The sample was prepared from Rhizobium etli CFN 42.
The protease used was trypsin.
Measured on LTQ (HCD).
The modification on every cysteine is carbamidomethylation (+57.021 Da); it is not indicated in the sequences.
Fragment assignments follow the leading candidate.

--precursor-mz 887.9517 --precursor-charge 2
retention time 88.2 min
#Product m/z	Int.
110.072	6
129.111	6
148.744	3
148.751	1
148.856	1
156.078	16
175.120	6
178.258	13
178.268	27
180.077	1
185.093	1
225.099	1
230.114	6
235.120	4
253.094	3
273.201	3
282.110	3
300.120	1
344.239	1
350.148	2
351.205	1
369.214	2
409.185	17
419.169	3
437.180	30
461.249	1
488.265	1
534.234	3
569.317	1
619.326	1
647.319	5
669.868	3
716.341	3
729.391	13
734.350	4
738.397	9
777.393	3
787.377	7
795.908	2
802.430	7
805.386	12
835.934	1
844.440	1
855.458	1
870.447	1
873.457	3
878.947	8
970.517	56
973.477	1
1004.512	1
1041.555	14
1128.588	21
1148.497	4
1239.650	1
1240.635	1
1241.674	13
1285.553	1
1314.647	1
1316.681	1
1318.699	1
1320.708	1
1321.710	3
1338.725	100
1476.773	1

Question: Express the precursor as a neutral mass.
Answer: From (m/z − 1.00728) × 2 we get 1773.889 Da.

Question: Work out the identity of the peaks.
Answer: 175.120 y1+, 461.249 y4+, 802.430 y7+, 873.457 y8+, 970.517 y9+, 1041.555 y10+, 1128.588 y11+, 1241.674 y12+, 1338.725 y13+, 669.868 y13++, 738.397 y14++, 795.908 y15++, 844.440 y16++, 185.093 b2+, 300.120 b3+, 437.180 b4+, 534.234 b5+, 647.319 b6+, 734.350 b7+, 805.386 b8+, 973.477 b10+, 1314.647 b13+, 855.458 y8-H2O+, 1320.708 y13-H2O+, 1321.710 y13-NH3+, 729.391 y14-H2O++, 282.110 b3-H2O+, 419.169 b4-H2O+, 716.341 b7-H2O+, 787.377 b8-H2O+, 409.185 a4+, 619.326 a6+, 777.393 a8+, 878.947 p-H2O++, 225.099 internal DH-CO, 230.114 internal QT, 235.120 internal HP, 253.094 internal DH, 350.148 internal PDH, 369.214 internal PLSA, 110.072 imm H

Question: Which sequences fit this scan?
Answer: SPDHPLSAPAPMLQTGR (almost certain)